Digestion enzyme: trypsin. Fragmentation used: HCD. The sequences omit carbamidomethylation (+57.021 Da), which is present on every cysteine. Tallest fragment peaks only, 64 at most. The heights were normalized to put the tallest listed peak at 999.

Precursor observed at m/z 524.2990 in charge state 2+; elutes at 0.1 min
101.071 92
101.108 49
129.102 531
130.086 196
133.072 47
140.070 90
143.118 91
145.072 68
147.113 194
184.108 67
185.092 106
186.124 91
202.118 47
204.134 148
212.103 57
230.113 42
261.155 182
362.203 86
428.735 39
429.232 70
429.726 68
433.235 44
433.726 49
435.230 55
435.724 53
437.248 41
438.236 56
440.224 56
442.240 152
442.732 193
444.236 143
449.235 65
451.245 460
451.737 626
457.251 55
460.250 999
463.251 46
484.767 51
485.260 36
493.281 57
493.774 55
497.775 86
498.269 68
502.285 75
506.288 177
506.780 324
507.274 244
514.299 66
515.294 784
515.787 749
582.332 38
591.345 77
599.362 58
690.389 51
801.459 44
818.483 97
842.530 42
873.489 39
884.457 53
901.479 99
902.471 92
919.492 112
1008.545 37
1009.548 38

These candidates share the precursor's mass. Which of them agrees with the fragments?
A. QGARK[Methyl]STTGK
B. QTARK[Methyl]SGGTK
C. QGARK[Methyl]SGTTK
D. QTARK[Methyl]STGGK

Candidate D.

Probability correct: 90%
Peak labels: a1 101.071, immonium K 101.108, y1-H2O 129.102, y1-NH3 130.086, y1 147.113, y2-H2O 186.124, a2 202.118, y2 204.134, b2-H2O 212.103, b2 230.113, y3 261.155, y4 362.203, b4-NH3 440.224, b9-H2O^2 442.240, b9-NH3^2 442.732, y5 449.235, b9^2 451.245, b4 457.251, parent-H2O^2 515.294, parent-NH3^2 515.787, b5-NH3 582.332, y6 591.345, b5 599.362, y8-NH3 801.459, y8 818.483, a9 873.489, b9-NH3 884.457, b9 901.479